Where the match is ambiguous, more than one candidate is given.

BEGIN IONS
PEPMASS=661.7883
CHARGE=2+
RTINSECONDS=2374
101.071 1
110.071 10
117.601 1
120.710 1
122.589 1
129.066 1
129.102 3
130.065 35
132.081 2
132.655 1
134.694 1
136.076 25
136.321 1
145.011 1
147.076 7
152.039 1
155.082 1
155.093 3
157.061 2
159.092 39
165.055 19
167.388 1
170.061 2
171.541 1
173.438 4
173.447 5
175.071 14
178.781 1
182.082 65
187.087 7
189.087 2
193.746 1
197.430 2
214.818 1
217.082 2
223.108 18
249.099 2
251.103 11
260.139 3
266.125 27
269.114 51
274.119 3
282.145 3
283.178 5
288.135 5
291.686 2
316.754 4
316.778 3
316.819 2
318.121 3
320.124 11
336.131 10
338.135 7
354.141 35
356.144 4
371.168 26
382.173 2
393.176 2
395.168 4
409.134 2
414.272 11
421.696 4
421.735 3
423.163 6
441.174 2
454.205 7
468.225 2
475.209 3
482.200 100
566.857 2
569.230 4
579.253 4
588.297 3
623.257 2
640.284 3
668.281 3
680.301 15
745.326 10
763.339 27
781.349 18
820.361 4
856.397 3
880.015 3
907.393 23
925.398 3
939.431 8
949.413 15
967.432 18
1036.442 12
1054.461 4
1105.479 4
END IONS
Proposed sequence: SEHQPTTWSSY
Assignment confidence: firm
Modified residues: none
Formula: C58H79N15O21
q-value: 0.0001
Protein match: Dolichyl-diphosphooligosaccharide--protein glycosyltransferase subunit STT3A (STT3A, P46977)
Location: 350-360
Species: Homo sapiens
Precursor neutral mass: 1321.562 Da
Interpreted peaks: 101.071 [Q immonium], 110.071 [H immonium], 136.076 [Y immonium], 147.076 [internal SS-CO], 157.061 [internal SS-H2O], 159.092 [W immonium], 175.071 [internal SS], 182.082 [y1], 189.087 [a2], 217.082 [b2], 251.103 [y2-H2O], 260.139 [internal TW-CO], 266.125 [internal HQ], 269.114 [y2], 274.119 [internal WS], 288.135 [internal TW], 336.131 [b3-H2O], 338.135 [y3-H2O], 354.141 [b3], 356.144 [y3], 382.173 [b7-H2O^2], 395.168 [internal EHQ], 454.205 [a4], 475.209 [b8-H2O^2], 482.200 [b4], 579.253 [b5], 680.301 [b6], 763.339 [b7-H2O], 781.349 [b7], 939.431 [a8], 949.413 [b8-H2O], 967.432 [b8], 1036.442 [b9-H2O], 1054.461 [b9]

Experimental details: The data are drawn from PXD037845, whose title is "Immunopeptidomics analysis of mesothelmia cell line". Sample source (organism): Homo sapiens. A protease was not used on the sample before the peptides were measured. These spectra were measured on Orbitrap Fusion.